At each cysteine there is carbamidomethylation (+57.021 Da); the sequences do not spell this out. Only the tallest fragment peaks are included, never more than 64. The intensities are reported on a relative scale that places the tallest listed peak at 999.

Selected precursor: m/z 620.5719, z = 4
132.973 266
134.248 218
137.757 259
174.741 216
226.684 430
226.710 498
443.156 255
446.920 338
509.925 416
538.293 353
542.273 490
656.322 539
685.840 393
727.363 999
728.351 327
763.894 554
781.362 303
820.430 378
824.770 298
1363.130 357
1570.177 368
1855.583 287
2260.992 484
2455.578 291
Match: GVHEDTHKVHLLCLLANGFYR
Confidence: good, 90%
Modifications: only the fixed ones
Molecular formula: C111H171N33O30S
Explained intensity: 32%
Cleavages seen: 5 of 20
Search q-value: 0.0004
From protein: DNA repair protein complementing XP-C cells (XPC, Q01831)
Residues: 200-220
Residues whose order the peaks leave open: G1-C13, G18-R21
Fragment assignments:
y4 542.27
y5 656.32
y6 727.36
b13(2+) 763.89
b14(2+) 820.43

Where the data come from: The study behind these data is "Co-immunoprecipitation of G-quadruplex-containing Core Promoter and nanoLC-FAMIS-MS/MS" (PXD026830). The origin of the sample is Homo sapiens. Sample details: strain: HEK293T; material: nuclear extract; extract: pull-down with biotinylated G4-containing core promoter DNA; treatment: vehicle (DMSO). Proteolytic enzyme: trypsin. Spectra were recorded on Orbitrap Exploris 480 using HCD fragmentation.